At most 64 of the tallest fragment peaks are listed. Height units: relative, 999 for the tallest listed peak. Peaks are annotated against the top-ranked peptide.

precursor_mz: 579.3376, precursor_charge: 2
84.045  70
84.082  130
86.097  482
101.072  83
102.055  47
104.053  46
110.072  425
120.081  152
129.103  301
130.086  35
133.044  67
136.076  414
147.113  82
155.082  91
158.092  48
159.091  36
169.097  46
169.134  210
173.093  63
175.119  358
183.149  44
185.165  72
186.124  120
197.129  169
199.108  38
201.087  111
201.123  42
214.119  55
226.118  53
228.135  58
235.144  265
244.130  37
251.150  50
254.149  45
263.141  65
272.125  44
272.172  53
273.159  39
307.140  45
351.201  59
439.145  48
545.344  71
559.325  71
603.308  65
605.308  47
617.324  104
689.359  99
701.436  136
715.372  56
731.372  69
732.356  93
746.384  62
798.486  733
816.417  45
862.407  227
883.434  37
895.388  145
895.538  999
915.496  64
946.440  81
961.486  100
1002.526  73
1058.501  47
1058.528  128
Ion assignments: 175.119: y1, 545.344: y5, 701.436: y7, 798.486: y8, 895.538: y9, 263.141: b2, 158.092: y1-17, 235.144: a2, 254.149: internal PGV, 136.076: imm. Y
Ranked matches:
1) YVPPGVVTVAR 99%
Modifications: none | Calculated mass: 1156.6604 Da | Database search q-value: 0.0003 | Organism: Streptomyces rimosus | Precursor neutral mass: 1156.661 Da | Residues the ladder does not order: Y1-V2, G5-V6, V7-A10

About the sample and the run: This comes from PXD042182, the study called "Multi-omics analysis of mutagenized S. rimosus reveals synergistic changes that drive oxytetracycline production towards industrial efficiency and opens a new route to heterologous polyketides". The sample derives from Streptomyces rimosus subsp. rimosus. The sample: material: cells. The digesting enzyme was trypsin. Measured on Q Exactive HF. Charge deconvolution was applied to those fragments whose charge was readable.